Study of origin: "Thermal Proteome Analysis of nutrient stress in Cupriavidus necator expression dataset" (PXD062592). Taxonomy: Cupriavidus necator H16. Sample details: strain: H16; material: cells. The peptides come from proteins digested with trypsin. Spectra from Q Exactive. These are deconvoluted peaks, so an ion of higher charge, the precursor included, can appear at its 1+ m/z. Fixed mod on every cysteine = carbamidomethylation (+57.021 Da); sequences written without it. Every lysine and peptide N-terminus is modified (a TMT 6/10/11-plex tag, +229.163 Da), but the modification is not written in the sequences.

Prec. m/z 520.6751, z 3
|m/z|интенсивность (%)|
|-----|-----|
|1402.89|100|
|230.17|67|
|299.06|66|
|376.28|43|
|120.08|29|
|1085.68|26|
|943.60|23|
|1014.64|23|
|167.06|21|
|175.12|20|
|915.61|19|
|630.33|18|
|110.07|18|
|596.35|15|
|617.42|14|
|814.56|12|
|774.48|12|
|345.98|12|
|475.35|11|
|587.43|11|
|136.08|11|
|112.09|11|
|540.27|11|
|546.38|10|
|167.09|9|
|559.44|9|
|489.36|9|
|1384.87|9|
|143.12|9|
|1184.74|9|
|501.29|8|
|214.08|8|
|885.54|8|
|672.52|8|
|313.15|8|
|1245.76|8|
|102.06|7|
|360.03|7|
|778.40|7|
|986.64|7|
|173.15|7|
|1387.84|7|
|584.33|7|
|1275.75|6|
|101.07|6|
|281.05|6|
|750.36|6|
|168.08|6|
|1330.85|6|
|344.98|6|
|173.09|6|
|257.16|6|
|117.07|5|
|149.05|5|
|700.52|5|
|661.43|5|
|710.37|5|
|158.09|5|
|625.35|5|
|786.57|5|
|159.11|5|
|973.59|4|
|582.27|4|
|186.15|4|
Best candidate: KLNEAAVK
Probability correct: 99%
Modifications: only the fixed ones | Error: +1.3 ppm | Explained intensity: 36% | Cleavages seen: 7 of 7 | Source protein: Probable extra-cytoplasmic solute receptor (H16_A0592, Q0KE31) | Residues: 265-272 | Species: Cupriavidus necator | Precursor neutral mass: 1559.003 Da
Peaks accounted for:
m/z 102.06: immonium E
m/z 230.17: tag ion
m/z 376.28: y1
m/z 475.35: y2
m/z 546.38: y3
m/z 559.44: a1
m/z 587.43: b1
m/z 617.42: y4
m/z 672.52: a2
m/z 700.52: b2
m/z 786.57: a3
m/z 814.56: b3
m/z 915.61: a4
m/z 943.60: b4
m/z 973.59: y7
m/z 986.64: a5
m/z 1014.64: b5
m/z 1085.68: b6
m/z 1184.74: b7